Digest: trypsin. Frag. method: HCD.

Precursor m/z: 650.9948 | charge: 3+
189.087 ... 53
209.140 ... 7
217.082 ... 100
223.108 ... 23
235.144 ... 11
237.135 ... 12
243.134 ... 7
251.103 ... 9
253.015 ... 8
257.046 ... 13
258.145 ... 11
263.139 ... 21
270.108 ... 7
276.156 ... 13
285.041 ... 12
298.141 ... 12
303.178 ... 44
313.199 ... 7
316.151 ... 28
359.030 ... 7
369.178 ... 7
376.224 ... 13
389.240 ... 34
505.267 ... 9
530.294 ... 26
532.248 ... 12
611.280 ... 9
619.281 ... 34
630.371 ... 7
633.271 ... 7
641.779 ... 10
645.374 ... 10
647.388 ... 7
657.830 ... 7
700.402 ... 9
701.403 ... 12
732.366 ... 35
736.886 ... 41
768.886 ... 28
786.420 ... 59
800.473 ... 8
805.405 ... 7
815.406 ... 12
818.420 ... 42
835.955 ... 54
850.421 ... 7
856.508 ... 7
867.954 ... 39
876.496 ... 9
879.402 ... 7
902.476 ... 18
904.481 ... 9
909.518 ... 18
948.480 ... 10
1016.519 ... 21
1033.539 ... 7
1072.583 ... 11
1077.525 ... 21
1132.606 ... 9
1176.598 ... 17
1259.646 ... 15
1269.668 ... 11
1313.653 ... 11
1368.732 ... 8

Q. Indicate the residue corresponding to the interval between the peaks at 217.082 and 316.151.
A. The residue matching the gap of 99.069 is valine (V), residue mass 99.068.

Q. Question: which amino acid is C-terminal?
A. R, arginine.

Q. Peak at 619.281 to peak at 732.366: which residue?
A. The observed gap, 113.085, agrees with the residue mass of leucine or isoleucine (L/I), 113.084.

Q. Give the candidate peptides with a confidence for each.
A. SEVVGRPLAYM[Oxidation]LSNDGAR
Probability: 99%
Other possibilities: none found

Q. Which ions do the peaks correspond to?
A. 303.178: y3, 532.248: y5, 619.281: y6, 732.366: y7, 879.402: y8, 768.886: y14^2, 818.420: y15^2, 867.954: y16^2, 217.082: b2, 316.151: b3, 909.518: b9, 1072.583: b10, 815.406: y8-CH4SO, 1259.646: y12-CH4SO, 736.886: y14-CH4SO^2, 786.420: y15-CH4SO^2, 835.955: y16-CH4SO^2, 298.141: b3-H2O, 189.087: a2, 313.199: int VGR

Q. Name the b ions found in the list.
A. b2, b3, b9 and b10.

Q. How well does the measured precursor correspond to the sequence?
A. The theoretical m/z is 650.9949, which gives an error of -0.2 ppm.

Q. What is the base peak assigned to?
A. That's b2 at m/z 217.082, in other words the first 2 residues (SE), charge 1+.

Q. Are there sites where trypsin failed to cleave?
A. No site was missed.